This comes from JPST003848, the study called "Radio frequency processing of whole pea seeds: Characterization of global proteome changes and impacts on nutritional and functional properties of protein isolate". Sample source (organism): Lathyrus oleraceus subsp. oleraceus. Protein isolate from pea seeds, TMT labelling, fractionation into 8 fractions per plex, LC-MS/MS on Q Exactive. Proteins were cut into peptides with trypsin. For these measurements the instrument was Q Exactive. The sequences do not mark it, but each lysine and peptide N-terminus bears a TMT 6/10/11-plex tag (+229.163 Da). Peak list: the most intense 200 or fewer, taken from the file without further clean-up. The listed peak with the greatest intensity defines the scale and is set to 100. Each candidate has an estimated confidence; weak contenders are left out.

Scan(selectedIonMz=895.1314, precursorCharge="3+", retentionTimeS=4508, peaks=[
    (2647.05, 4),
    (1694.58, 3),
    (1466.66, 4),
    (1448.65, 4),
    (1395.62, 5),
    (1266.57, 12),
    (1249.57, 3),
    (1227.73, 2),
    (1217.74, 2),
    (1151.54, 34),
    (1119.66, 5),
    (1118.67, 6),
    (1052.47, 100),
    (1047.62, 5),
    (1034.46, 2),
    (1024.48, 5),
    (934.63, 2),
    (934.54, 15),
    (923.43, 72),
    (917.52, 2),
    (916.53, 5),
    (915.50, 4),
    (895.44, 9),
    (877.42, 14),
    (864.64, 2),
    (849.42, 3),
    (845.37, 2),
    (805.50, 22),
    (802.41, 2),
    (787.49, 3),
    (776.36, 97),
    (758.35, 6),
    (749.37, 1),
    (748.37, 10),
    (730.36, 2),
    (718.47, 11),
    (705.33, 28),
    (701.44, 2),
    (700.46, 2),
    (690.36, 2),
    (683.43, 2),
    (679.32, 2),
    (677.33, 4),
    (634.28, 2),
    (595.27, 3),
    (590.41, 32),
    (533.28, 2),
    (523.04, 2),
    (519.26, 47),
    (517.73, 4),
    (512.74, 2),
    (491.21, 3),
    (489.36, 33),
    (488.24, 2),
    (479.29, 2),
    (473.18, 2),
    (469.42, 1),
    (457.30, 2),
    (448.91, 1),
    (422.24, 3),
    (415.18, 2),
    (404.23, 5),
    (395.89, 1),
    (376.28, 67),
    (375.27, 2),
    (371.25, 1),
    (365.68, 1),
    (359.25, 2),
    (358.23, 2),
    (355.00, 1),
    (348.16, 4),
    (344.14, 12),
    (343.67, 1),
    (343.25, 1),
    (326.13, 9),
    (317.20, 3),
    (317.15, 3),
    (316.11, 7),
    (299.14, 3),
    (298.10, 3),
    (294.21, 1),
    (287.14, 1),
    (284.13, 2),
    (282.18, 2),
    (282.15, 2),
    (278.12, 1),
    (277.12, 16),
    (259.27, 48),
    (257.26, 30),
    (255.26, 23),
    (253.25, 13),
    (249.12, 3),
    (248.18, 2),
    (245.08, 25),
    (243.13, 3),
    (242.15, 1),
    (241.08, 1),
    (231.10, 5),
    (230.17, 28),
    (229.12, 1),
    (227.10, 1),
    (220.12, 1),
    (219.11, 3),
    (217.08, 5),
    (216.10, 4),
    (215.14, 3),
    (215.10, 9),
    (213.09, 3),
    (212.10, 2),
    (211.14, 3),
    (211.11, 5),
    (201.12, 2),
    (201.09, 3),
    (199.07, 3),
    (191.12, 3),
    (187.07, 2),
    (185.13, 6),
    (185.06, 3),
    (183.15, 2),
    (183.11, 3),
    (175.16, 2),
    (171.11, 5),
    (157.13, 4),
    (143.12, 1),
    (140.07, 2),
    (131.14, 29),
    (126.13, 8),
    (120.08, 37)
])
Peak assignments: y1+ 376.28, y2+ 489.36, y3+ 590.41, y4+ 718.47, y5+ 805.50, y6+ 934.54, y7+ 1047.62, y8+ 1118.67, y9+ 1217.74, b1+ 317.20, b2+ 404.23, b3+ 519.26, b5+ 705.33, b6+ 776.36, b7+ 923.43, b8+ 1052.47, b9+ 1151.54, b10+ 1266.57, b11+ 1395.62, b12+ 1466.66, y1-NH3+ 359.25, y4-H2O+ 700.46, y4-NH3+ 701.44, y5-H2O+ 787.49, y6-H2O+ 916.53, b6-H2O+ 758.35, b8-H2O+ 1034.46, b12-H2O+ 1448.65, a5+ 677.33, a6+ 748.37, a7+ 895.44, a8+ 1024.48, internal AV-CO 143.12, internal AL-CO 157.13, internal AV 171.11, internal AL 185.13, internal GE 187.07, internal AF-CO 191.12, internal ES-H2O 199.07, internal EA 201.09, internal EV-CO 201.12, internal EV-H2O 211.11, internal VD 215.10, internal TI 215.14, internal SQ 216.10, internal ES 217.08, internal AF 219.11, internal EV 229.12, internal AVA 242.15, internal LE 243.13, internal DE 245.08, internal FE-CO 249.12, internal FE 277.12, internal DEA-H2O 298.10, internal SQT-H2O 299.14, internal DEA 316.11, internal SQT 317.15, internal EVD-H2O 326.13, internal EVD 344.14, internal EAF 348.16, internal VDEA 415.18, internal EVDE 473.18, internal FEVD 491.21, immonium F 120.08, tag ion 230.17, tag reporter 126.13, tag reporter 131.14, internal AF isotope 220.12, internal FE isotope 278.12, a6+ isotope 749.37
Likeliest peptide: SSDGEAFEVDEAVALESQTIK
Match confidence: very strong
Modifications: only the fixed ones
Calculated mass: 2682.3642 Da
Error: +3.1 ppm
Matched intensity: 79%
Bond coverage: 19 of 20
Observed mass: 2682.372 Da